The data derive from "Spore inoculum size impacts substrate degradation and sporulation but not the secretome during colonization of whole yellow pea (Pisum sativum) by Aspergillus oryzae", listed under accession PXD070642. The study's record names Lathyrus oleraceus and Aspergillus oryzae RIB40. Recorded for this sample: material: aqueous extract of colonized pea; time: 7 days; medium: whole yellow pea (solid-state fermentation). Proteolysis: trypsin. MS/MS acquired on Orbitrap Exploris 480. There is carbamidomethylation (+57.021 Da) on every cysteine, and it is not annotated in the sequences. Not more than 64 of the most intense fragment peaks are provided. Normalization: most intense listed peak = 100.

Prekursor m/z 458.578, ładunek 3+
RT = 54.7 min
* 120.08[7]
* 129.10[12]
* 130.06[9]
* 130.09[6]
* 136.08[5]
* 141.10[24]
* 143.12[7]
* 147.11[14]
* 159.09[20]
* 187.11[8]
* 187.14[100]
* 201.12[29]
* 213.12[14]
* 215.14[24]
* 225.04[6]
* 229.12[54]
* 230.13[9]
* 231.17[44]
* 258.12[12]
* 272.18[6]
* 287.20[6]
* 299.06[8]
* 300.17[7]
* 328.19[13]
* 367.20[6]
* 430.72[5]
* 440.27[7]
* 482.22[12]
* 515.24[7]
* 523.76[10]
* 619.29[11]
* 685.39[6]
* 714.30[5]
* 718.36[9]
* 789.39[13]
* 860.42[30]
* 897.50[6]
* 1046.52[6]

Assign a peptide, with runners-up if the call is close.
#1 TLIWAAVHN(+0.98)GYK: 0.99

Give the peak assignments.
129.10 = y1-H2O, 130.09 = y1-NH3, 136.08 = immonium Y, 147.11 = y1, 159.09 = immonium W, 187.14 = a2, 215.14 = b2, 230.13 = int(WA-CO), 258.12 = int(WA), 272.18 = int(IW-CO), 300.17 = int(IW), 367.20 = y3, 430.72 = y8 2+, 482.22 = y4, 515.24 = y9-NH3 2+, 523.76 = y9 2+, 619.29 = y5, 718.36 = y6, 789.39 = y7, 860.42 = y8, 1046.52 = y9